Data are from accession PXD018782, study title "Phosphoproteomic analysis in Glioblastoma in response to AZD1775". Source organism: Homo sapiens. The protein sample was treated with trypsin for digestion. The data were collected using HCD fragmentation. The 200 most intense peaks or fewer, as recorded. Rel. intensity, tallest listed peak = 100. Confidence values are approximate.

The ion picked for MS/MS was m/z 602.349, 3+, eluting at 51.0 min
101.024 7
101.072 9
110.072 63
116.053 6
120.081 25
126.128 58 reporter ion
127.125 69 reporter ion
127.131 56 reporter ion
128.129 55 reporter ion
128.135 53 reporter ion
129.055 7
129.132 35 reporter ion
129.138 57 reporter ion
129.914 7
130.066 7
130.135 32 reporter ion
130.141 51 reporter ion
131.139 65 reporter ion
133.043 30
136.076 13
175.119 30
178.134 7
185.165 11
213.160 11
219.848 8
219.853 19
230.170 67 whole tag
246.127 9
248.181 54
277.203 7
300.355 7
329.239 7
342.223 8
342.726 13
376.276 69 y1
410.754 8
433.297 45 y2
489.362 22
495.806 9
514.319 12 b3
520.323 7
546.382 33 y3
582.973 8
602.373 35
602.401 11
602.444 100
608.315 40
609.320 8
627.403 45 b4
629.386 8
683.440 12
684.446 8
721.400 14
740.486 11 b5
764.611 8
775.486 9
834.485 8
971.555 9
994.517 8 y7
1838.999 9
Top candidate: [+229.1629]-LNGILADEM[+15.9949]GLGK[+229.1629]
P(correct): 0.50
Could also be: [+229.1629]-INGILADEM[+15.9949]GLGK[+229.1629] [0.50]
These differ only by I and L, which have the same mass.